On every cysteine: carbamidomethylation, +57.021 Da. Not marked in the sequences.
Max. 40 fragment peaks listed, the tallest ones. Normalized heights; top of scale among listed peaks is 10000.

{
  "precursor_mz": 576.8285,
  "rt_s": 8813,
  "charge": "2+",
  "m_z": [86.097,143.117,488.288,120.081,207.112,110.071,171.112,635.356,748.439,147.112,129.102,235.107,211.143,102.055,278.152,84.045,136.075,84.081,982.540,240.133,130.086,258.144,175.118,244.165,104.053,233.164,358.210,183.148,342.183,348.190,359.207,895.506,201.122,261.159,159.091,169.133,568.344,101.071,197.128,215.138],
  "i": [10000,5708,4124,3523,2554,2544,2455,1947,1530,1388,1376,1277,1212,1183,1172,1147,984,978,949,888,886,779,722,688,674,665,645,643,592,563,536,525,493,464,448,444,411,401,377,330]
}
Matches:
1) GLSFLFPLMK - 0.99
Elemental formula: C57H89N11O12S | Explained intensity: 82% | Cleavages seen: 7 of 9 | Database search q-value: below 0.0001 | Source protein: Eukaryotic translation initiation factor 4 gamma 2 (EIF4G2, A0A671XJ53) | Residues whose order the peaks leave open: G1-L2, P7-L8
Fragment matches:
147.112,y1
278.152,y2
488.288,y4
635.356,y5
748.439,y6
895.506,y7
982.540,y8
171.112,b2
258.144,b3
129.102,y1-H2O
130.086,y1-NH3
240.133,b3-H2O
143.117,a2
183.148,int. PL-CO
201.122,int. LS
207.112,int. SF-CO
211.143,int. PL
233.164,int. FL-CO
235.107,int. SF
261.159,int. FL
342.183,int. PLM
348.190,int. LSF
358.210,int. LFP
84.081,immonium K-NH3
86.097,immonium L/I
104.053,immonium M
120.081,immonium F

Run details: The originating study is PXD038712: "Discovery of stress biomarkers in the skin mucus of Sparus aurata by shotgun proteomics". The sample comes from Sparus aurata. Sample details: material: skin mucus; treatment: hypoxia. The protease here was trypsin. MS used: Q Exactive.